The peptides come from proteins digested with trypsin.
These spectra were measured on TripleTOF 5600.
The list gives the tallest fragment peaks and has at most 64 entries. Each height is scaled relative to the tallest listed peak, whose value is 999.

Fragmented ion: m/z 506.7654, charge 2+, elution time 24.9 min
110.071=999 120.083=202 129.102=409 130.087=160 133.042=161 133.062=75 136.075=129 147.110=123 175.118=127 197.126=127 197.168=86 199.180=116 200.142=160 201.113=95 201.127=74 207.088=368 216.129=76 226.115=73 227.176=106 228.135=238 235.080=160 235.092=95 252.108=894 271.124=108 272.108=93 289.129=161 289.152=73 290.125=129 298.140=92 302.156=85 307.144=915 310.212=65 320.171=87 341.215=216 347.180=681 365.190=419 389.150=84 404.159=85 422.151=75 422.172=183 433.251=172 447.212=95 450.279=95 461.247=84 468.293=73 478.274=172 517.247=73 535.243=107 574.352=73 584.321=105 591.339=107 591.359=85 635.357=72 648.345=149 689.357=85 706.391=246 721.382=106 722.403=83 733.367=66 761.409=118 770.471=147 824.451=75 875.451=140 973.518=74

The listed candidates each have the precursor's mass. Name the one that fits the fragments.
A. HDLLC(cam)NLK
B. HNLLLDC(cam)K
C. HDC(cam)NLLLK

HNLLLDC(cam)K, listed as B. b and y ions matched: 1 for A, 10 for B and 1 for C.

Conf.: 0.99
Ion assignments:
mz,ion
110.07,H immonium
307.14,y(2)
252.11,b(2)
347.18,b(3)-H2O
365.19,b(3)
129.10,y(1)-H2O
706.39,b(6)
228.14,internal-NL
341.22,internal-NLL
422.17,y(3)
478.27,b(4)
133.04,C(cam) immonium
130.09,y(1)-NH3
235.08,b(2)-NH3
648.35,y(5)
875.45,y(7)
761.41,y(6)
199.18,internal-LL-CO
227.18,internal-LL
450.28,a(4)
689.36,b(6)-NH3
404.16,y(3)-H2O
591.36,b(5)
389.15,internal-LDC(cam)
461.25,b(4)-NH3
517.25,y(4)-H2O